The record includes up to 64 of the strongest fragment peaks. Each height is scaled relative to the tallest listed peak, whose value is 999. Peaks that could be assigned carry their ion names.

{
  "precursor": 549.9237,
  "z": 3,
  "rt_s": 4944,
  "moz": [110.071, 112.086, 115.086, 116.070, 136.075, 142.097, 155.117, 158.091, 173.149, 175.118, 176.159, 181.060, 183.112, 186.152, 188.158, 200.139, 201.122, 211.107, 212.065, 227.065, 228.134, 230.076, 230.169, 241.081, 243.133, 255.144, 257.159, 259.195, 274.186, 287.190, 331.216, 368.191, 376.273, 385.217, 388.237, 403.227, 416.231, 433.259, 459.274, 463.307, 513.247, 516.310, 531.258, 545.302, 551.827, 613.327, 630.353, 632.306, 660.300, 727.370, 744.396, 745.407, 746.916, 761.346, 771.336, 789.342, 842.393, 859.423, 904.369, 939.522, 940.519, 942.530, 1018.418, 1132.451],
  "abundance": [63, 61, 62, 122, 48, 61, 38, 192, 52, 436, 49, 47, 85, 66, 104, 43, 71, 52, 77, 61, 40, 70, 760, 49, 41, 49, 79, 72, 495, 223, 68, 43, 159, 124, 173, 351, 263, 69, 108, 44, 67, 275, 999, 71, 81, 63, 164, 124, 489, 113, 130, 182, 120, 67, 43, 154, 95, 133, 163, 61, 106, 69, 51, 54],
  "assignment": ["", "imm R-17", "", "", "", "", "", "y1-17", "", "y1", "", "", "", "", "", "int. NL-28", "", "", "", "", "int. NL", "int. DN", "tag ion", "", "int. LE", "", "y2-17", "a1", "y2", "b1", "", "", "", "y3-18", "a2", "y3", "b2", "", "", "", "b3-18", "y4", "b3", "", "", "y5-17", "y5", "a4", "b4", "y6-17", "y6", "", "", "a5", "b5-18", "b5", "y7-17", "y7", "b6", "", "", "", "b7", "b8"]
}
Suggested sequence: [TMT6plex]-GEDEEDNNLEVR (confidence 99%)
PTMs: a TMT 6/10/11-plex tag on the N-terminus; Formula: C63[13C]4H107N18[15N]O29; Monoisotopic mass: 1646.7587 Da; Mass error: -5.7 ppm; Matched intensity: 74%; Bond coverage: 11 of 11; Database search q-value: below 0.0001; Neutral mass: 1646.749 Da

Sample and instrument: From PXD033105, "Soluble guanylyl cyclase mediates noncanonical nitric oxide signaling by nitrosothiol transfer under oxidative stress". The study's record names Mus musculus and Rattus norvegicus. Enzyme used for proteolysis: trypsin. The spectra were recorded on Q Exactive HF.